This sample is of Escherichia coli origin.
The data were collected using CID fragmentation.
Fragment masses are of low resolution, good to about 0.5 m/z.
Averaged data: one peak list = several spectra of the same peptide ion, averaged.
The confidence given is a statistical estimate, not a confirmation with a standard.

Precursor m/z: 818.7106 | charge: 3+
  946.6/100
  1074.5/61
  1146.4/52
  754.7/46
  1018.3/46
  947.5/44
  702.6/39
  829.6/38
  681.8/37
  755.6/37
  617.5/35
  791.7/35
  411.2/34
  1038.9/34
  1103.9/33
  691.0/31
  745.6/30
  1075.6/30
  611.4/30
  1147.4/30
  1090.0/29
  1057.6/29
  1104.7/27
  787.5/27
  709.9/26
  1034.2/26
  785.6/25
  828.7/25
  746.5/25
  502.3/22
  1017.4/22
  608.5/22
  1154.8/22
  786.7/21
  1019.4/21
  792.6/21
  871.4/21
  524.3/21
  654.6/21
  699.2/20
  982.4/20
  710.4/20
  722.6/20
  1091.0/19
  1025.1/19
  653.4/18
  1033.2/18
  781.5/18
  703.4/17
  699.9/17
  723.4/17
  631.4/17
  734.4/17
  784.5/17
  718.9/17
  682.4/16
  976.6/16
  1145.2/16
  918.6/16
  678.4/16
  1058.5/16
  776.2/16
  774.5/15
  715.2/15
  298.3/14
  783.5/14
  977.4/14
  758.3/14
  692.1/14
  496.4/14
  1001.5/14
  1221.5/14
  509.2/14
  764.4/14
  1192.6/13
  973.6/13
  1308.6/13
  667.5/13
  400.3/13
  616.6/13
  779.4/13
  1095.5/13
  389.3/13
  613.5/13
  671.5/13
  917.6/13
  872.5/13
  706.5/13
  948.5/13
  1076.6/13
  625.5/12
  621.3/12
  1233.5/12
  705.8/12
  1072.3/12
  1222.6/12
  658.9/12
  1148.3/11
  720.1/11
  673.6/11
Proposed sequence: C(cam)SMIEHIM(ox)QSM(ox)QFPAELIEK
Certainty: 0.98
Modifications: carbamidomethylation on C1, oxidation on M8 and oxidation on M11 | Elemental formula: C104H168N26O34S4 | Calculated monoisotopic mass: 2453.1099 Da | Matched intensity: 40% | From protein: Negative modulator of initiation of replication (seqA, P0AFY8) | Position in protein: 157-176 | Protein's organism: Escherichia coli
Labelled peaks: y3+ (389.3), y4+ (502.3), y5+ (631.4), y6+ (702.6), y8+ (946.6), y9+ (1074.5), y10+ (1221.5), y10++ (611.4), y11+ (1308.6), y12++ (718.9), y15++ (917.6), y17++ (1038.9), y18++ (1103.9), b5+ (621.3), b6+ (758.3), b7+ (871.4), b8+ (1018.3), b9+ (1146.4), b10+ (1233.5), b10++ (617.5), b11++ (691.0), b12++ (754.7), b18++ (1090.0), b11-H2O++ (681.8), y6+ 13C (703.4), b7+ 13C (872.5), y8+ 13C (947.5), b8+ 13C (1019.4), y9+ 13C (1075.6), y10+ 13C (1222.6)